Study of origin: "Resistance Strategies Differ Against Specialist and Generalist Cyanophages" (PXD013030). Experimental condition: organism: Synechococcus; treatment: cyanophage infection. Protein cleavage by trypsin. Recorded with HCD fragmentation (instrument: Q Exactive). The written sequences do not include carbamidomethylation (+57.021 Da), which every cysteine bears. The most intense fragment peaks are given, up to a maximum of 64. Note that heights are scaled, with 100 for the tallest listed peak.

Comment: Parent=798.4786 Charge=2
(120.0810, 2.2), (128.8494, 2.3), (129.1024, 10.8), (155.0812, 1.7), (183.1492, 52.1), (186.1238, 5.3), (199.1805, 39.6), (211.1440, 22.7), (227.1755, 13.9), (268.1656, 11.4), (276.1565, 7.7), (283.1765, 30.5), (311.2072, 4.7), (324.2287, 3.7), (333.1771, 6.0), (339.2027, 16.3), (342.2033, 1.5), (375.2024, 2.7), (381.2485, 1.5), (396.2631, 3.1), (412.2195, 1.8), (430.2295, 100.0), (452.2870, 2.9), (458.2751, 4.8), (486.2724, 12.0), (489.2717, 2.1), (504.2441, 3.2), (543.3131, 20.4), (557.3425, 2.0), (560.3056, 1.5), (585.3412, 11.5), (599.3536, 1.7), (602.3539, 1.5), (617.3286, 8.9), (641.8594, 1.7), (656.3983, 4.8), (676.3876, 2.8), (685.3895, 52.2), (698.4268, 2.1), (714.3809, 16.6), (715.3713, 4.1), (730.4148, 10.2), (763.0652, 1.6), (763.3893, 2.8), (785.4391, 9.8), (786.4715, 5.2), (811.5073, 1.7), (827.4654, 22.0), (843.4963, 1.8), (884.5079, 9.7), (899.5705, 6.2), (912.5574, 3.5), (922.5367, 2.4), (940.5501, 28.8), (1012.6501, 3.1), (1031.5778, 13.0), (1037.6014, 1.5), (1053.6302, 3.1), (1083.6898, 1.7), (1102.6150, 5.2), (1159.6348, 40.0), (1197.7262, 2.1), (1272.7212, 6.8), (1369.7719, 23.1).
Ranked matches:
1. IIPIGAFVEILPGKE - firm
Modified residues: none; Molecular formula: C77H126N16O20; Calculated mass: 1594.9334 Da; Bonds covered: 12 of 14; Measured neutral mass: 1594.943 Da; Stretches of unproven order: K14-E15
Fragment matches:
| m/z | ion |
|---|---|
| 120.0810 | Imm-F |
| 155.0812 | int. PG |
| 183.1492 | int. IP-CO |
| 186.1238 | int. GK |
| 199.1805 | a2 |
| 211.1440 | int. IP |
| 227.1755 | b2 |
| 268.1656 | int. PIG |
| 276.1565 | y2 |
| 283.1765 | int. PGK |
| 324.2287 | b3 |
| 333.1771 | y3 |
| 339.2027 | int. PIGA |
| 342.2033 | int. VEI |
| 375.2024 | int. GAFV |
| 381.2485 | int. IPIG |
| 396.2631 | int. LPGK |
| 412.2195 | y4-H2O |
| 430.2295 | y4 |
| 486.2724 | int. PIGAF |
| 489.2717 | int. FVEI |
| 543.3131 | y5 |
| 585.3412 | int. PIGAFV |
| 656.3983 | y6 |
| 676.3876 | y13-H2O^2 |
| 685.3895 | y13^2 |
| 785.4391 | y7 |
| 811.5073 | b8 |
| 884.5079 | y8 |
| 912.5574 | a9 |
| 922.5367 | b9-H2O |
| 940.5501 | b9 |
| 1031.5778 | y9 |
| 1053.6302 | b10 |
| 1102.6150 | y10 |
| 1159.6348 | y11 |
| 1272.7212 | y12 |
| 1369.7719 | y13 |